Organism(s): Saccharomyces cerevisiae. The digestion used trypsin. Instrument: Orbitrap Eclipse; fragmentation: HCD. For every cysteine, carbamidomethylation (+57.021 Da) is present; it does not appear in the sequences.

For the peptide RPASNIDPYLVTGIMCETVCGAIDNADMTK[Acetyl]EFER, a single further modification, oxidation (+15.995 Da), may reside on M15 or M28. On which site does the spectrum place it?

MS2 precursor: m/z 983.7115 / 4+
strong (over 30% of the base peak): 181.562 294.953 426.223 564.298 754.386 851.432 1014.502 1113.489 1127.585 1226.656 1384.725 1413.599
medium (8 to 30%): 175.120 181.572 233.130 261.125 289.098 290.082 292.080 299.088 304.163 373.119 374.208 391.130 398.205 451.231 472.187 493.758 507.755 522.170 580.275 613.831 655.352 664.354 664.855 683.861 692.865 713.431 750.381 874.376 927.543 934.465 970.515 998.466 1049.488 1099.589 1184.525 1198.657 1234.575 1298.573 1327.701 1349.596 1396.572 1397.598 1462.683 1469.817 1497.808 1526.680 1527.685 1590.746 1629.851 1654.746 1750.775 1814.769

So it is M28: RPASNIDPYLVTGIMCETVCGAIDNADM[Oxidation]TK[Acetyl]EFER. Ion evidence (y8 at 1113.489, y11 at 1413.599 and y15 at 1814.769) fits M28, not M15.

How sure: confident, 99%
Peak identities: 175.12 = y1 | 233.13 = internal PY-CO | 261.13 = internal PY | 289.10 = internal CGA | 290.08 = internal CE | 292.08 = internal MC | 304.16 = y2 | 373.12 = internal CET-H2O | 374.21 = internal PYL | 391.13 = internal CET | 426.22 = b8 2+ | 451.23 = y3 | 507.76 = b9 2+ | 522.17 = internal MCET | 564.30 = b10 2+ | 580.28 = y4 | 613.83 = b11 2+ | 655.35 = b12-H2O 2+ | 664.35 = b12 2+ | 664.86 = b12 2+ isotope | 683.86 = b13-H2O 2+ | 692.87 = b13 2+ | 750.38 = y5 | 754.39 = b7 | 851.43 = b8 | 934.47 = y7-CH4SO | 998.47 = y7 | 1014.50 = b9 | 1049.49 = y8-CH4SO | 1099.59 = a10 | 1113.49 = y8 | 1127.59 = b10 | 1184.53 = y9 | 1198.66 = a11 | 1226.66 = b11 | 1234.58 = y10-CH4SO | 1298.57 = y10 | 1327.70 = b12 | 1349.60 = y11-CH4SO | 1384.73 = b13 | 1396.57 = y11-NH3 | 1413.60 = y11 | 1462.68 = y12-CH4SO | 1469.82 = a14 | 1497.81 = b14 | 1526.68 = y12 | 1527.69 = y12 isotope | 1590.75 = y14-CH4SO | 1654.75 = y14 | 1750.78 = y15-CH4SO | 1814.77 = y15